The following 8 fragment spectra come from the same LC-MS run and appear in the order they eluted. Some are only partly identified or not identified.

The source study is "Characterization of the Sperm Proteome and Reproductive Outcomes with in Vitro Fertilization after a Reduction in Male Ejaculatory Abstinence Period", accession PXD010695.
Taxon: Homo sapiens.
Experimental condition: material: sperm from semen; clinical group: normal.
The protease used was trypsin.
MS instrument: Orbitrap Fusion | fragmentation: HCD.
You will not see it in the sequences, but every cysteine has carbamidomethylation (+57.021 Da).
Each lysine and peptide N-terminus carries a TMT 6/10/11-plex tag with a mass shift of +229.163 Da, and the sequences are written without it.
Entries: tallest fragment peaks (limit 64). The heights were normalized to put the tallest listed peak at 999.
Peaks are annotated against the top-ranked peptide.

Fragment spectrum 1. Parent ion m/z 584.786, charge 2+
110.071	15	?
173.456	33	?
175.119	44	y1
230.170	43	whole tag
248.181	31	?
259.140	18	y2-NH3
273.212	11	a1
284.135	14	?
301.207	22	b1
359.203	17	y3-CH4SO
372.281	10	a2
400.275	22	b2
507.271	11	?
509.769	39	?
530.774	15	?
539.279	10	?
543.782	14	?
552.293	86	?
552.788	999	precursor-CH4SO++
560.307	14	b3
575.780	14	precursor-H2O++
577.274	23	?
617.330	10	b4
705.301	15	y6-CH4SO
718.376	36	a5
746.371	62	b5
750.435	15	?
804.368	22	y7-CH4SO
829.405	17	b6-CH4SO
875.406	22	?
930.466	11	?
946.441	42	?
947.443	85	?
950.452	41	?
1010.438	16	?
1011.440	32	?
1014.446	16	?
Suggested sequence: AVCGEM(+15.99)TR
Certainty: fairly high

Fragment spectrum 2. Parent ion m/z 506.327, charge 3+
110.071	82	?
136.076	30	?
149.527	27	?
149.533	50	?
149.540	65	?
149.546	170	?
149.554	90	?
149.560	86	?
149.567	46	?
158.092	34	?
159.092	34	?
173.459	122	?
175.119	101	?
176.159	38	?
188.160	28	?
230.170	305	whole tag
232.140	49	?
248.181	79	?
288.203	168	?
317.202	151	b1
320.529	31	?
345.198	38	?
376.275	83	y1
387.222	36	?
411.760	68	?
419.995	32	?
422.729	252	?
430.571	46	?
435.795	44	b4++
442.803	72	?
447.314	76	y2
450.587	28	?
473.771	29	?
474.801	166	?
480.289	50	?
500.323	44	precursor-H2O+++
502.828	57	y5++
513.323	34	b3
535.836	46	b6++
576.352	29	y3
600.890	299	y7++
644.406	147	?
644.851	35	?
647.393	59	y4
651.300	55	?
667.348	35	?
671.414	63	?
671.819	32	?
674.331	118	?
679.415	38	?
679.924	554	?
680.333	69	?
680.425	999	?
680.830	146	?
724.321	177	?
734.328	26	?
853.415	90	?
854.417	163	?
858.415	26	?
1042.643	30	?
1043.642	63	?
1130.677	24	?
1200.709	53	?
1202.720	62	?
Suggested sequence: SPVKAEAK
Certainty: fairly high

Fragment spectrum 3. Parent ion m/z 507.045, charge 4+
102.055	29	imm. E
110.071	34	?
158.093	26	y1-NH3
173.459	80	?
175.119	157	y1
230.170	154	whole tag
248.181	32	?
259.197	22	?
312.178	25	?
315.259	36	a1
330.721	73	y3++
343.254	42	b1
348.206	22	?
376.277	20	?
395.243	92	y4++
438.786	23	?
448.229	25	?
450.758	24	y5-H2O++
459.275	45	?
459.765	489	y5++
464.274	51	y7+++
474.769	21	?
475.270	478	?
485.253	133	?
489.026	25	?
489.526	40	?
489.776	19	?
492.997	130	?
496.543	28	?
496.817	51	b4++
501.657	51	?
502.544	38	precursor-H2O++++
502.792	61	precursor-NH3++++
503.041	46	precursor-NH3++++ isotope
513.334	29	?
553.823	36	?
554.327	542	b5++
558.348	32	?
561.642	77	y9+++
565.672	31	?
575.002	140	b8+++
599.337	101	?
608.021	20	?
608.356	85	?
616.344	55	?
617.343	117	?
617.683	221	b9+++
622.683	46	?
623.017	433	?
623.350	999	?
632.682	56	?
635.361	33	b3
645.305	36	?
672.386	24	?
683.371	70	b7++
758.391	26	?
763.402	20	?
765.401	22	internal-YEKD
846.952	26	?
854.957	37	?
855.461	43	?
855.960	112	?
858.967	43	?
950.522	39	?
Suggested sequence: IYEKDEEKQR
Certainty: high

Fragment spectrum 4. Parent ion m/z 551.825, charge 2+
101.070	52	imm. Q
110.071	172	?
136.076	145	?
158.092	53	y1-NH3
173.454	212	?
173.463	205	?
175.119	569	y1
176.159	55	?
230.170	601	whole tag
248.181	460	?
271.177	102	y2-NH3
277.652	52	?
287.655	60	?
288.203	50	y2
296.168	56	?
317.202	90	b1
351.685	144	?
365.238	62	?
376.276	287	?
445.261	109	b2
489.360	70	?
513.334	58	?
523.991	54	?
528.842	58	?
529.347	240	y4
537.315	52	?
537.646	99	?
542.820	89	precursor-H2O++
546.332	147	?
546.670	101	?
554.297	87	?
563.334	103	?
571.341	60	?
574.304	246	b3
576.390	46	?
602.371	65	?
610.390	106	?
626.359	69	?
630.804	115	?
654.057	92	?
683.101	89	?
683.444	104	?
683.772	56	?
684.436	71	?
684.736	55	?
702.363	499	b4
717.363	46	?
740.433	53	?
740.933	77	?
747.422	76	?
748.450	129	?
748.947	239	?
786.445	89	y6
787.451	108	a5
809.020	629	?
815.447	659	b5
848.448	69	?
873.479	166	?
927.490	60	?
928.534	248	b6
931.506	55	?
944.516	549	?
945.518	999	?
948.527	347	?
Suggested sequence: SQEQLIR
Certainty: high

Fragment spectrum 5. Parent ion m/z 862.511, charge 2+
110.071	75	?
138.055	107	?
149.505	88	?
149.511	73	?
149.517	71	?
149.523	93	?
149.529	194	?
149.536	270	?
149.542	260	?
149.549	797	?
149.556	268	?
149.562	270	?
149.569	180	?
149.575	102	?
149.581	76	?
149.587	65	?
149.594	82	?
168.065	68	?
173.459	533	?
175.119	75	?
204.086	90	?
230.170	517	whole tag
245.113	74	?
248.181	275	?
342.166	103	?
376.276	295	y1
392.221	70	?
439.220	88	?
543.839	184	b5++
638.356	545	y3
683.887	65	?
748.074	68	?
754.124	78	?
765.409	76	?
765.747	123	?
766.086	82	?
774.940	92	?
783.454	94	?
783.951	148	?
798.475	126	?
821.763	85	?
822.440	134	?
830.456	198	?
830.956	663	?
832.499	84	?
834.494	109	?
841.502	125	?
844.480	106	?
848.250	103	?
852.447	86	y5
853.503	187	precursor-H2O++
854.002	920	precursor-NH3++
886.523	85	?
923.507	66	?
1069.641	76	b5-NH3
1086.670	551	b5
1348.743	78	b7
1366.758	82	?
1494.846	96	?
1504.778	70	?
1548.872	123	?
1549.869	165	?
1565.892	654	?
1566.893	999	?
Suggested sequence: RKEVDMMK
Certainty: medium

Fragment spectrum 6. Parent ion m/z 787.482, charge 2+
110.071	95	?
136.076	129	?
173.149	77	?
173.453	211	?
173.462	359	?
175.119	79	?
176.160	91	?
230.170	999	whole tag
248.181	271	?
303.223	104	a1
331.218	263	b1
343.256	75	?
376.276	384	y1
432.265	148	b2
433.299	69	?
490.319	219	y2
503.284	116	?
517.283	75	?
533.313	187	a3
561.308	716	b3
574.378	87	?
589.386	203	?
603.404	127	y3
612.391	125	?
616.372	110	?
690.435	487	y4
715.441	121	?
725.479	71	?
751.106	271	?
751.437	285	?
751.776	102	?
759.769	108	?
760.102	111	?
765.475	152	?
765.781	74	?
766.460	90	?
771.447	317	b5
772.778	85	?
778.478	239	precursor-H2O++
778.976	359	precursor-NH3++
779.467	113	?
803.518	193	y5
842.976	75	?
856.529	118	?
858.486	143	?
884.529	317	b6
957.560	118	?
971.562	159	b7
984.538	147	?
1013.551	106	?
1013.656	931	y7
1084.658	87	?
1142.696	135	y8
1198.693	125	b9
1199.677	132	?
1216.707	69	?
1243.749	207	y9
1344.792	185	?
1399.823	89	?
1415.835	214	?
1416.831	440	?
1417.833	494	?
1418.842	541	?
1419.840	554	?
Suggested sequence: TTEPLISLNK
Certainty: high

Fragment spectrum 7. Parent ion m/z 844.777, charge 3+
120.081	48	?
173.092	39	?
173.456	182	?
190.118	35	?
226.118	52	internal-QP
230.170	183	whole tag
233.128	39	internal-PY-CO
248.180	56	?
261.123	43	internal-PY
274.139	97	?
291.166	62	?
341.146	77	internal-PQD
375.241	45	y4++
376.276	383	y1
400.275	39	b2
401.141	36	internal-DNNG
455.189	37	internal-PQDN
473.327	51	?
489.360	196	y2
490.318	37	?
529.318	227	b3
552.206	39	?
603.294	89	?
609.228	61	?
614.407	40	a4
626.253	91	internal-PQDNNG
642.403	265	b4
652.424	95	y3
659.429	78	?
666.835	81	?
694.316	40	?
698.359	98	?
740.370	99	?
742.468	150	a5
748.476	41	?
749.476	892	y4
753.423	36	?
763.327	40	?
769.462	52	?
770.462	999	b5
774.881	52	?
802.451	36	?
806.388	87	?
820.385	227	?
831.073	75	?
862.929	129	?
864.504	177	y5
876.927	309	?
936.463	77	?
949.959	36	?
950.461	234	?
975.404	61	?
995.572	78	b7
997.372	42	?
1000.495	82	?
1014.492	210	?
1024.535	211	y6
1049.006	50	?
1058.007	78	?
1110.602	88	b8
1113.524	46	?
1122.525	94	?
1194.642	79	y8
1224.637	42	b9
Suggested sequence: GLELQPQDNNGLCDPYIK
Certainty: high

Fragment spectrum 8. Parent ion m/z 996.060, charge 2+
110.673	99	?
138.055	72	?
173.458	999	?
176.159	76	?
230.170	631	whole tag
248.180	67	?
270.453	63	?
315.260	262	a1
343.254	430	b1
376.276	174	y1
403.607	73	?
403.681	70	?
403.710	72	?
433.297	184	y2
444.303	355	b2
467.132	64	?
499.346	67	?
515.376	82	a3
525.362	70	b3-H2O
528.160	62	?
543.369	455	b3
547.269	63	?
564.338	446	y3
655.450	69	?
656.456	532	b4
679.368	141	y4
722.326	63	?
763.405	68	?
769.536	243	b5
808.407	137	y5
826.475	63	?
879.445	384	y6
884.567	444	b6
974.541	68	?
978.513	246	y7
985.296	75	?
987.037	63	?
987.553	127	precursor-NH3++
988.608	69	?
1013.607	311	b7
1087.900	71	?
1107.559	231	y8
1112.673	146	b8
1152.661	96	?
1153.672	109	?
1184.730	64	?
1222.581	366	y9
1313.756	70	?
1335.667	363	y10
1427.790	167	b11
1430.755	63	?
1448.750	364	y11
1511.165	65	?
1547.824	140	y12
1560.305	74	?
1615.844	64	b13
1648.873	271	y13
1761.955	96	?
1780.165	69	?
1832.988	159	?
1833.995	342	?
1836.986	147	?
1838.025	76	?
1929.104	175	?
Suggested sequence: ITVLLDEVAEDMGK
Certainty: high